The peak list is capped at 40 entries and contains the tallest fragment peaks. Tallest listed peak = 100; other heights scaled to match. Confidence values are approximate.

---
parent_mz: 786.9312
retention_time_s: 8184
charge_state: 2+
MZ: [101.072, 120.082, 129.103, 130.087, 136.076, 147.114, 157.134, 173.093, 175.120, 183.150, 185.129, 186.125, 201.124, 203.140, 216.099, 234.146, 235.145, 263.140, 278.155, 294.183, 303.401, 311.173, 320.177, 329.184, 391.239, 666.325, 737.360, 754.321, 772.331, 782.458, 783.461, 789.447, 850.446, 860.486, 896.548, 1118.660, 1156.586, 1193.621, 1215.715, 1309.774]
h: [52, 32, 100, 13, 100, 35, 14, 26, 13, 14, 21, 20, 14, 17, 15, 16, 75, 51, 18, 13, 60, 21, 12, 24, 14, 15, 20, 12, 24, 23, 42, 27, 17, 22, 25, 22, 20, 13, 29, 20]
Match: LSQLDQVEKDLTAL
P(correct): 0.85
Alternative assignments: something else (confidence 0.15)
Modifications: none | Formula: C68H117N17O25 | Monoisotopic mass: 1571.8407 Da | Precursor error: +4.6 ppm | Intensity explained: 17% | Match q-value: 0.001 | Source protein: ATP synthase subunit O, mitochondrial (ATPsynO, Q24439) | Location: 47-60 | Species: Drosophila melanogaster | Order not shown by the fragments: L1-S2, L4-V7, E8-D10, L11-T12, A13-L14
Peak assignments:
- 101.072: Imm-Q
- 185.129: y2-H2O
- 201.124: b2
- 203.140: y2
- 311.173: b3-H2O
- 329.184: b3
- 789.447: y7
- 1156.586: b10

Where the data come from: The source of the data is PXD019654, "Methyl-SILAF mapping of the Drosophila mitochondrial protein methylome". Organism: Drosophila melanogaster. The protease used was trypsin. Fragmented using HCD.